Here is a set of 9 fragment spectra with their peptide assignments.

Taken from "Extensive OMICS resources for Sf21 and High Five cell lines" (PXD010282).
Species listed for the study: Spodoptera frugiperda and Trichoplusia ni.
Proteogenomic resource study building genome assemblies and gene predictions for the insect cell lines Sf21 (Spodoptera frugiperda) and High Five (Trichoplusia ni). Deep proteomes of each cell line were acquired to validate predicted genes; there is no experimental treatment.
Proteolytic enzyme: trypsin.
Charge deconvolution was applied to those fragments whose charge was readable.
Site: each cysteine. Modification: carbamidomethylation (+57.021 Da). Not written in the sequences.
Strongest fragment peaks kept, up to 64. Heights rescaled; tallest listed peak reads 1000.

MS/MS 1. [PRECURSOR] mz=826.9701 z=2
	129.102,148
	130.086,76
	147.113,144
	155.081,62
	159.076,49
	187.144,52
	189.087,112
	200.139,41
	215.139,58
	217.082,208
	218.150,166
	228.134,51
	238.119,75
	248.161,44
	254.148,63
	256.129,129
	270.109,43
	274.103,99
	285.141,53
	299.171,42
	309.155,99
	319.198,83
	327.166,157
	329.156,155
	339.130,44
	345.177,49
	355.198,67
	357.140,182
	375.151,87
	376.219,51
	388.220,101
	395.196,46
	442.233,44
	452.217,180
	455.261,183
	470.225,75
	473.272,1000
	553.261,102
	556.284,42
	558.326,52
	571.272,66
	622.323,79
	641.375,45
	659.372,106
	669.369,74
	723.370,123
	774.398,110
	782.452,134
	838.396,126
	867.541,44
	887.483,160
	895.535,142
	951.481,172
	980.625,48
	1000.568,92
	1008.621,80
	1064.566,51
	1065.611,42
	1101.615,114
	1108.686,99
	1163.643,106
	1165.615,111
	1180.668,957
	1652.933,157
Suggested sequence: RGDINILLLGDPGTAK (secure, 99%)
Calculated mass: 1651.9257 Da
Bond coverage: 11 of 15
Peaks accounted for:
	129.102,148 y1-H2O
	130.086,76 y1-NH3
	147.113,144 y1
	155.081,62 PG internal
	159.076,49 GT internal
	187.144,52 unknown
	189.087,112 unknown
	200.139,41 y2-H2O
	215.139,58 unknown
	217.082,208 unknown
	218.150,166 y2
	228.134,51 IN internal
	238.119,75 PGT-H2O internal
	248.161,44 unknown
	254.148,63 unknown
	256.129,129 PGT internal
	270.109,43 GDP internal
	274.103,99 unknown
	285.141,53 unknown
	299.171,42 unknown
	309.155,99 unknown
	319.198,83 y3
	327.166,157 PGTA internal
	329.156,155 b3
	339.130,44 unknown
	345.177,49 unknown
	355.198,67 unknown
	357.140,182 unknown
	375.151,87 unknown
	376.219,51 y4
	388.220,101 unknown
	395.196,46 unknown
	442.233,44 unknown
	452.217,180 unknown
	455.261,183 y5-H2O
	470.225,75 unknown
	473.272,1000 y5
	553.261,102 unknown
	556.284,42 b5
	558.326,52 unknown
	571.272,66 y6-NH3
	622.323,79 unknown
	641.375,45 a6
	659.372,106 unknown
	669.369,74 b6
	723.370,123 unknown
	774.398,110 unknown
	782.452,134 b7
	838.396,126 unknown
	867.541,44 a8
	887.483,160 unknown
	895.535,142 b8
	951.481,172 unknown
	980.625,48 a9
	1000.568,92 unknown
	1008.621,80 b9
	1064.566,51 unknown
	1065.611,42 unknown
	1101.615,114 unknown
	1108.686,99 unknown
	1163.643,106 b11-NH3
	1165.615,111 unknown
	1180.668,957 b11
	1652.933,157 parent

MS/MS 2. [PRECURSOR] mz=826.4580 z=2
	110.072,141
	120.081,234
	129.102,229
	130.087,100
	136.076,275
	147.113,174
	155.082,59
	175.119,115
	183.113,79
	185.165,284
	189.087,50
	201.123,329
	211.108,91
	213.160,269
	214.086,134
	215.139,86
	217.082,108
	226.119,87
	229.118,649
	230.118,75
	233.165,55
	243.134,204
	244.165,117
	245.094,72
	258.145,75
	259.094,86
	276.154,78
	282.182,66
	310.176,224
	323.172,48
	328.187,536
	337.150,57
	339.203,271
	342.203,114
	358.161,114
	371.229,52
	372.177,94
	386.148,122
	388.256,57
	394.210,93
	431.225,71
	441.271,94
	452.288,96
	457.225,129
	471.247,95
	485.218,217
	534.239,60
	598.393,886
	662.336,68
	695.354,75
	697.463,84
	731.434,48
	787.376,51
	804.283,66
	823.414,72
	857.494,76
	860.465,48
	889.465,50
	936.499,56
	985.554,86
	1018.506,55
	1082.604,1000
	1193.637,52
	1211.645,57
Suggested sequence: EVVLEPGACVPLQLK (secure, 99%)
Calculated mass: 1650.9015 Da
Bond coverage: 10 of 14
Peaks accounted for:
	110.072,141 unknown
	120.081,234 unknown
	129.102,229 y1-H2O
	130.087,100 y1-NH3
	136.076,275 unknown
	147.113,174 y1
	155.082,59 PG internal
	175.119,115 unknown
	183.113,79 unknown
	185.165,284 VL-CO internal
	189.087,50 unknown
	201.123,329 a2
	211.108,91 b2-H2O
	213.160,269 VL internal
	214.086,134 unknown
	215.139,86 LE-CO internal
	217.082,108 unknown
	226.119,87 PGA internal
	229.118,649 b2
	230.118,75 unknown
	233.165,55 unknown
	243.134,204 LE internal
	244.165,117 unknown
	245.094,72 unknown
	258.145,75 unknown
	259.094,86 unknown
	276.154,78 unknown
	282.182,66 unknown
	310.176,224 b3-H2O
	323.172,48 unknown
	328.187,536 b3
	337.150,57 unknown
	339.203,271 PLQ internal
	342.203,114 VLE internal
	358.161,114 unknown
	371.229,52 y3-NH3
	372.177,94 unknown
	386.148,122 PGAC internal
	388.256,57 y3
	394.210,93 unknown
	431.225,71 unknown
	441.271,94 b4
	452.288,96 PLQL internal
	457.225,129 unknown
	471.247,95 unknown
	485.218,217 PGACV internal
	534.239,60 unknown
	598.393,886 y5
	662.336,68 unknown
	695.354,75 unknown
	697.463,84 y6
	731.434,48 unknown
	787.376,51 unknown
	804.283,66 unknown
	823.414,72 unknown
	857.494,76 y7
	860.465,48 unknown
	889.465,50 unknown
	936.499,56 unknown
	985.554,86 y9
	1018.506,55 unknown
	1082.604,1000 y10
	1193.637,52 y11-H2O
	1211.645,57 y11

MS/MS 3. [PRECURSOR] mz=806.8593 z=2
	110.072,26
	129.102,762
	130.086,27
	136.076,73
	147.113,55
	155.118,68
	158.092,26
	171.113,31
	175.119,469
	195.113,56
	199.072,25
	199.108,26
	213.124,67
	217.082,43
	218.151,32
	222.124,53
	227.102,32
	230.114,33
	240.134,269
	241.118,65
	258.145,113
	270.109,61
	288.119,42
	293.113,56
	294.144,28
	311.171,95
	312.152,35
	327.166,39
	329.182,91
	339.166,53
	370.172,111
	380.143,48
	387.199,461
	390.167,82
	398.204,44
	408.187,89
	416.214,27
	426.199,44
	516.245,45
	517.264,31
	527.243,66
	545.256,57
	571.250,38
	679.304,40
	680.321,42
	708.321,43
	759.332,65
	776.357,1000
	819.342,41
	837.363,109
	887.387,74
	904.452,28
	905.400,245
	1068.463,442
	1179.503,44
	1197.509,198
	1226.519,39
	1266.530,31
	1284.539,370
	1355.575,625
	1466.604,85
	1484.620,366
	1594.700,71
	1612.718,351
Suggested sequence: KEASEYEPYEPDR (secure, 99%)
Calculated mass: 1611.7053 Da
Bond coverage: 11 of 12
Taxon: Spodoptera frugiperda
Peaks accounted for:
	110.072,26 unknown
	129.102,762 unknown
	130.086,27 unknown
	136.076,73 immonium Y
	147.113,55 unknown
	155.118,68 unknown
	158.092,26 y1-NH3
	171.113,31 unknown
	175.119,469 y1
	195.113,56 unknown
	199.072,25 SE-H2O internal
	199.108,26 EP-CO internal
	213.124,67 unknown
	217.082,43 SE internal
	218.151,32 unknown
	222.124,53 unknown
	227.102,32 EP internal
	230.114,33 unknown
	240.134,269 b2-H2O
	241.118,65 b2-NH3
	258.145,113 b2
	270.109,61 EAS-H2O internal
	288.119,42 EAS internal
	293.113,56 EY internal
	294.144,28 unknown
	311.171,95 b3-H2O
	312.152,35 b3-NH3
	327.166,39 unknown
	329.182,91 b3
	339.166,53 unknown
	370.172,111 y3-NH3
	380.143,48 SEY internal
	387.199,461 y3
	390.167,82 YEP internal
	398.204,44 b4-H2O
	408.187,89 unknown
	416.214,27 b4
	426.199,44 unknown
	516.245,45 y4
	517.264,31 a5
	527.243,66 b5-H2O
	545.256,57 b5
	571.250,38 unknown
	679.304,40 y5
	680.321,42 a6
	708.321,43 b6
	759.332,65 y6-NH3
	776.357,1000 y6
	819.342,41 unknown
	837.363,109 b7
	887.387,74 y7-H2O
	904.452,28 unknown
	905.400,245 y7
	1068.463,442 y8
	1179.503,44 y9-H2O
	1197.509,198 y9
	1226.519,39 b10
	1266.530,31 y10-H2O
	1284.539,370 y10
	1355.575,625 y11
	1466.604,85 y12-H2O
	1484.620,366 y12
	1594.700,71 unknown
	1612.718,351 parent

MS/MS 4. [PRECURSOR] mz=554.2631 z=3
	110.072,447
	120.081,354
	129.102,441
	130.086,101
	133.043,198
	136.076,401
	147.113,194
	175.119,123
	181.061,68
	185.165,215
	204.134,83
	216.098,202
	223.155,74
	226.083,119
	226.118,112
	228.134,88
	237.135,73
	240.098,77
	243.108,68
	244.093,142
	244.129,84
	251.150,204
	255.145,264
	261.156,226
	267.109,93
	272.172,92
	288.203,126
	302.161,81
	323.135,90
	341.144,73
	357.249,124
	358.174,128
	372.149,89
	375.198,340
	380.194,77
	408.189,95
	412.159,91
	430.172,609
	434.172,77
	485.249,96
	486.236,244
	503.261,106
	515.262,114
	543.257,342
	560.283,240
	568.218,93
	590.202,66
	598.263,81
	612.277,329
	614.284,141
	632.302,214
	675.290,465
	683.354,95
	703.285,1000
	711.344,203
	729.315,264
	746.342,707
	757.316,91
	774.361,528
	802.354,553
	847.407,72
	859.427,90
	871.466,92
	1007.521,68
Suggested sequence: YEHLCVINEQNNK (secure, 99%)
Calculated mass: 1659.7675 Da
Bond coverage: 10 of 12
Peaks accounted for:
	110.072,447 immonium H
	120.081,354 unknown
	129.102,441 y1-H2O
	130.086,101 y1-NH3
	133.043,198 immonium C(cam)
	136.076,401 immonium Y
	147.113,194 y1
	175.119,123 unknown
	181.061,68 unknown
	185.165,215 unknown
	204.134,83 unknown
	216.098,202 NE-CO internal
	223.155,74 HL-CO internal
	226.083,119 NE-H2O internal
	226.118,112 unknown
	228.134,88 IN internal
	237.135,73 unknown
	240.098,77 unknown
	243.108,68 QN internal
	244.093,142 NE internal
	244.129,84 y2-NH3
	251.150,204 HL internal
	255.145,264 unknown
	261.156,226 y2
	267.109,93 EH internal
	272.172,92 unknown
	288.203,126 unknown
	302.161,81 unknown
	323.135,90 unknown
	341.144,73 unknown
	357.249,124 unknown
	358.174,128 y3-NH3
	372.149,89 NEQ internal
	375.198,340 y3
	380.194,77 EHL internal
	408.189,95 unknown
	412.159,91 b3-H2O
	430.172,609 b3
	434.172,77 unknown
	485.249,96 y4-H2O
	486.236,244 unknown
	503.261,106 y4
	515.262,114 a4
	543.257,342 b4
	560.283,240 unknown
	568.218,93 unknown
	590.202,66 unknown
	598.263,81 unknown
	612.277,329 unknown
	614.284,141 y5-H2O
	632.302,214 y5
	675.290,465 a5
	683.354,95 unknown
	703.285,1000 b5
	711.344,203 unknown
	729.315,264 y6-NH3
	746.342,707 y6
	757.316,91 unknown
	774.361,528 a6
	802.354,553 b6
	847.407,72 unknown
	859.427,90 y7
	871.466,92 unknown
	1007.521,68 unknown

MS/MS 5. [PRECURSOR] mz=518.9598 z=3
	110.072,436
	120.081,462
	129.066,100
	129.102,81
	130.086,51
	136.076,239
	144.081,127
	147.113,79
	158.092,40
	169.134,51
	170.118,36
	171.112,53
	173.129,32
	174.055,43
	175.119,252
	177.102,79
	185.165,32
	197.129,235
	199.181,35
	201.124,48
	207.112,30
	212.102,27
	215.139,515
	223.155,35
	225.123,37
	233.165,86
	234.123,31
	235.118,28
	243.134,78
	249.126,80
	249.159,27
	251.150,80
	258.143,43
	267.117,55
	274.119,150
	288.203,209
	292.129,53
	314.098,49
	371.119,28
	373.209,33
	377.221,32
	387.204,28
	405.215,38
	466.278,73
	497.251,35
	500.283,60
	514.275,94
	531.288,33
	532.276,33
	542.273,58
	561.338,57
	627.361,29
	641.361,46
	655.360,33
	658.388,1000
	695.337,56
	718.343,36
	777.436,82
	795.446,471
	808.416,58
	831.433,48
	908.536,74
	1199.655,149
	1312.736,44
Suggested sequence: EILGSFLHPSTVVR (secure, 99%)
Calculated mass: 1553.8566 Da
Bond coverage: 7 of 13
Peaks accounted for:
	110.072,436 immonium H
	120.081,462 immonium F
	129.066,100 unknown
	129.102,81 unknown
	130.086,51 unknown
	136.076,239 unknown
	144.081,127 unknown
	147.113,79 unknown
	158.092,40 y1-NH3
	169.134,51 unknown
	170.118,36 unknown
	171.112,53 LG internal
	173.129,32 TV-CO internal
	174.055,43 unknown
	175.119,252 y1
	177.102,79 unknown
	185.165,32 unknown
	197.129,235 unknown
	199.181,35 unknown
	201.124,48 TV internal
	207.112,30 unknown
	212.102,27 unknown
	215.139,515 a2
	223.155,35 LH-CO internal
	225.123,37 b2-H2O
	233.165,86 unknown
	234.123,31 unknown
	235.118,28 HP internal
	243.134,78 b2
	249.126,80 unknown
	249.159,27 unknown
	251.150,80 LH internal
	258.143,43 LGS internal
	267.117,55 unknown
	274.119,150 GSF-H2O internal
	288.203,209 unknown
	292.129,53 GSF internal
	314.098,49 unknown
	371.119,28 unknown
	373.209,33 unknown
	377.221,32 unknown
	387.204,28 unknown
	405.215,38 LGSF internal
	466.278,73 unknown
	497.251,35 unknown
	500.283,60 unknown
	514.275,94 unknown
	531.288,33 unknown
	532.276,33 unknown
	542.273,58 unknown
	561.338,57 y5
	627.361,29 unknown
	641.361,46 y6-NH3
	655.360,33 unknown
	658.388,1000 y6
	695.337,56 unknown
	718.343,36 unknown
	777.436,82 y7-H2O
	795.446,471 y7
	808.416,58 unknown
	831.433,48 unknown
	908.536,74 y8
	1199.655,149 y11
	1312.736,44 y12

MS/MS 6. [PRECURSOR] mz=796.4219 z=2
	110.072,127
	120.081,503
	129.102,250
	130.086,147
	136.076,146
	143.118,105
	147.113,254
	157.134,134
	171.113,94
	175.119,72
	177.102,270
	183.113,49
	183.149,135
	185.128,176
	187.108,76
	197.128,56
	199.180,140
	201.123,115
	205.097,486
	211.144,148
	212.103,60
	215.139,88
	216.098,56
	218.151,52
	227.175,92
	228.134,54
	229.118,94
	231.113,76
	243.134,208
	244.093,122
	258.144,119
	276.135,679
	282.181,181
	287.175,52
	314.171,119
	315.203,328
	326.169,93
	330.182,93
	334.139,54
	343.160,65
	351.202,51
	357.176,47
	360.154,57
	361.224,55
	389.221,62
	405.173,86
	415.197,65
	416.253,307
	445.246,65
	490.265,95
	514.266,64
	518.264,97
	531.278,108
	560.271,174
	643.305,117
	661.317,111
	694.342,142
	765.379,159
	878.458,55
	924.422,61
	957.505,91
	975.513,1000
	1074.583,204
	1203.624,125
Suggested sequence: GFALEVPLAYDTPAK (secure, 99%)
Calculated mass: 1590.8294 Da
Bond coverage: 13 of 14
Peaks accounted for:
	110.072,127 unknown
	120.081,503 immonium F
	129.102,250 y1-H2O
	130.086,147 y1-NH3
	136.076,146 immonium Y
	143.118,105 unknown
	147.113,254 y1
	157.134,134 AL-CO internal
	171.113,94 unknown
	175.119,72 unknown
	177.102,270 a2
	183.113,49 unknown
	183.149,135 PL-CO internal
	185.128,176 AL internal
	187.108,76 unknown
	197.128,56 VP internal
	199.180,140 unknown
	201.123,115 y2-NH3
	205.097,486 b2
	211.144,148 PL internal
	212.103,60 unknown
	215.139,88 LE-CO internal
	216.098,56 unknown
	218.151,52 y2
	227.175,92 unknown
	228.134,54 unknown
	229.118,94 EV internal
	231.113,76 unknown
	243.134,208 LE internal
	244.093,122 unknown
	258.144,119 unknown
	276.135,679 b3
	282.181,181 PLA internal
	287.175,52 unknown
	314.171,119 ALE internal
	315.203,328 y3
	326.169,93 EVP internal
	330.182,93 unknown
	334.139,54 unknown
	343.160,65 unknown
	351.202,51 unknown
	357.176,47 unknown
	360.154,57 unknown
	361.224,55 a4
	389.221,62 b4
	405.173,86 unknown
	415.197,65 unknown
	416.253,307 y4
	445.246,65 PLAY internal
	490.265,95 a5
	514.266,64 unknown
	518.264,97 b5
	531.278,108 y5
	560.271,174 PLAYD internal
	643.305,117 unknown
	661.317,111 PLAYDT internal
	694.342,142 y6
	765.379,159 y7
	878.458,55 y8
	924.422,61 unknown
	957.505,91 y9-H2O
	975.513,1000 y9
	1074.583,204 y10
	1203.624,125 y11

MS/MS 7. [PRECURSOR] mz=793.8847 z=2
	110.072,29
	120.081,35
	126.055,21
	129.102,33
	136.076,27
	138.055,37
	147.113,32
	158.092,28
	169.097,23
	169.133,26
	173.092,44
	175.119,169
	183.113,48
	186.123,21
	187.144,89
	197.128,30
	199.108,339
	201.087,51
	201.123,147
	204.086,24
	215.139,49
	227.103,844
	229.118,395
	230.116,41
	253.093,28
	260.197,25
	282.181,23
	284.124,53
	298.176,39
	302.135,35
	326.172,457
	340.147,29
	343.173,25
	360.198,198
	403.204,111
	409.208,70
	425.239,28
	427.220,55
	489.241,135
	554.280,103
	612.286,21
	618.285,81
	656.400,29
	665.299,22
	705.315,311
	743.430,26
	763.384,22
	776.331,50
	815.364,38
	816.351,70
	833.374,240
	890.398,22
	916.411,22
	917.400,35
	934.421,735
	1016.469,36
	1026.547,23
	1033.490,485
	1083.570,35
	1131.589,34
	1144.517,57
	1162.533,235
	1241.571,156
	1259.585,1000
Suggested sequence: LDVPEVTQSEEGQR (secure, 99%)
Calculated mass: 1585.7584 Da
Bond coverage: 11 of 13
Peaks accounted for:
	110.072,29 unknown
	120.081,35 unknown
	126.055,21 unknown
	129.102,33 unknown
	136.076,27 unknown
	138.055,37 unknown
	147.113,32 unknown
	158.092,28 y1-NH3
	169.097,23 unknown
	169.133,26 VP-CO internal
	173.092,44 unknown
	175.119,169 y1
	183.113,48 unknown
	186.123,21 unknown
	187.144,89 unknown
	197.128,30 VP internal
	199.108,339 PE-CO internal
	201.087,51 unknown
	201.123,147 a2
	204.086,24 unknown
	215.139,49 unknown
	227.103,844 PE internal
	229.118,395 b2
	230.116,41 unknown
	253.093,28 unknown
	260.197,25 unknown
	282.181,23 unknown
	284.124,53 unknown
	298.176,39 unknown
	302.135,35 unknown
	326.172,457 VPE internal
	340.147,29 unknown
	343.173,25 y3-NH3
	360.198,198 y3
	403.204,111 unknown
	409.208,70 unknown
	425.239,28 b4
	427.220,55 PEVT internal
	489.241,135 y4
	554.280,103 b5
	612.286,21 unknown
	618.285,81 y5
	656.400,29 unknown
	665.299,22 unknown
	705.315,311 y6
	743.430,26 unknown
	763.384,22 unknown
	776.331,50 unknown
	815.364,38 y7-H2O
	816.351,70 y7-NH3
	833.374,240 y7
	890.398,22 unknown
	916.411,22 y8-H2O
	917.400,35 y8-NH3
	934.421,735 y8
	1016.469,36 y9-NH3
	1026.547,23 unknown
	1033.490,485 y9
	1083.570,35 unknown
	1131.589,34 unknown
	1144.517,57 y10-H2O
	1162.533,235 y10
	1241.571,156 y11-H2O
	1259.585,1000 y11

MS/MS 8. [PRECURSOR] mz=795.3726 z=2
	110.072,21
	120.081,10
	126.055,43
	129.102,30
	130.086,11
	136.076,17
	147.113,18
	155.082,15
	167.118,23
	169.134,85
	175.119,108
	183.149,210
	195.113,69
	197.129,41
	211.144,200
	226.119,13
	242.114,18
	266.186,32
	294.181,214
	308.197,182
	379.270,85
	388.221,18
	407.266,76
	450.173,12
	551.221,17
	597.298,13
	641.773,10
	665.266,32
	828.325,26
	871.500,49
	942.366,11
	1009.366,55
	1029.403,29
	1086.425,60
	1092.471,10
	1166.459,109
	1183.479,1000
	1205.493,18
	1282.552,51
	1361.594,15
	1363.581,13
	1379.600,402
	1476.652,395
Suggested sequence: LPPVPGSNYNTCDR (secure, 99%)
Calculated mass: 1588.7304 Da
Bond coverage: 12 of 13
Peaks accounted for:
	110.072,21 unknown
	120.081,10 unknown
	126.055,43 unknown
	129.102,30 unknown
	130.086,11 unknown
	136.076,17 immonium Y
	147.113,18 unknown
	155.082,15 PG internal
	167.118,23 PP-CO internal
	169.134,85 PV-CO internal
	175.119,108 y1
	183.149,210 a2
	195.113,69 PP internal
	197.129,41 PV internal
	211.144,200 b2
	226.119,13 unknown
	242.114,18 PGS internal
	266.186,32 unknown
	294.181,214 PPV internal
	308.197,182 b3
	379.270,85 a4
	388.221,18 unknown
	407.266,76 b4
	450.173,12 y3
	551.221,17 y4
	597.298,13 unknown
	641.773,10 y11²⁺
	665.266,32 y5
	828.325,26 y6
	871.500,49 unknown
	942.366,11 y7
	1009.366,55 unknown
	1029.403,29 y8
	1086.425,60 y9
	1092.471,10 unknown
	1166.459,109 y10-NH3
	1183.479,1000 y10
	1205.493,18 unknown
	1282.552,51 y11
	1361.594,15 y12-H2O
	1363.581,13 unknown
	1379.600,402 y12
	1476.652,395 y13

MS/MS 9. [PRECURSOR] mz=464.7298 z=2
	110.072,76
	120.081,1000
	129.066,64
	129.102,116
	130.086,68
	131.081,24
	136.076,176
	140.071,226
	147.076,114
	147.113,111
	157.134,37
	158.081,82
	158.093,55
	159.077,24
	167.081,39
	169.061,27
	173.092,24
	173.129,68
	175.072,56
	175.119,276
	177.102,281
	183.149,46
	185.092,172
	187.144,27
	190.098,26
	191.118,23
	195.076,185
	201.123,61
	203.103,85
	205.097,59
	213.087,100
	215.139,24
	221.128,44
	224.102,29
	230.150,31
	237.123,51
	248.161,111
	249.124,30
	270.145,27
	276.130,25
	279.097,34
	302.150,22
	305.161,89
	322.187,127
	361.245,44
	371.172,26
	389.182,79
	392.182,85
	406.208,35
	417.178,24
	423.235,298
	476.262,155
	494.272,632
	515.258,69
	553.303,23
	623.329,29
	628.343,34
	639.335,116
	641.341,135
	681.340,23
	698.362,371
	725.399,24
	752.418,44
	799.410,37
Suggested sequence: ETGFATFR (secure, 99%)
Calculated mass: 927.4450 Da
Bond coverage: 7 of 7
Peaks accounted for:
	110.072,76 unknown
	120.081,1000 immonium F
	129.066,64 unknown
	129.102,116 unknown
	130.086,68 unknown
	131.081,24 TG-CO internal
	136.076,176 unknown
	140.071,226 unknown
	147.076,114 unknown
	147.113,111 unknown
	157.134,37 unknown
	158.081,82 unknown
	158.093,55 y1-NH3
	159.077,24 TG internal
	167.081,39 unknown
	169.061,27 unknown
	173.092,24 AT internal
	173.129,68 unknown
	175.072,56 unknown
	175.119,276 y1
	177.102,281 GF-CO internal
	183.149,46 unknown
	185.092,172 unknown
	187.144,27 unknown
	190.098,26 unknown
	191.118,23 unknown
	195.076,185 unknown
	201.123,61 unknown
	203.103,85 a2
	205.097,59 GF internal
	213.087,100 b2-H2O
	215.139,24 unknown
	221.128,44 TF-CO internal
	224.102,29 unknown
	230.150,31 unknown
	237.123,51 unknown
	248.161,111 unknown
	249.124,30 TF internal
	270.145,27 unknown
	276.130,25 unknown
	279.097,34 unknown
	302.150,22 unknown
	305.161,89 y2-NH3
	322.187,127 y2
	361.245,44 unknown
	371.172,26 unknown
	389.182,79 unknown
	392.182,85 unknown
	406.208,35 y3-NH3
	417.178,24 b4-H2O
	423.235,298 y3
	476.262,155 y4-H2O
	494.272,632 y4
	515.258,69 unknown
	553.303,23 unknown
	623.329,29 y5-H2O
	628.343,34 unknown
	639.335,116 unknown
	641.341,135 y5
	681.340,23 y6-NH3
	698.362,371 y6
	725.399,24 unknown
	752.418,44 unknown
	799.410,37 y7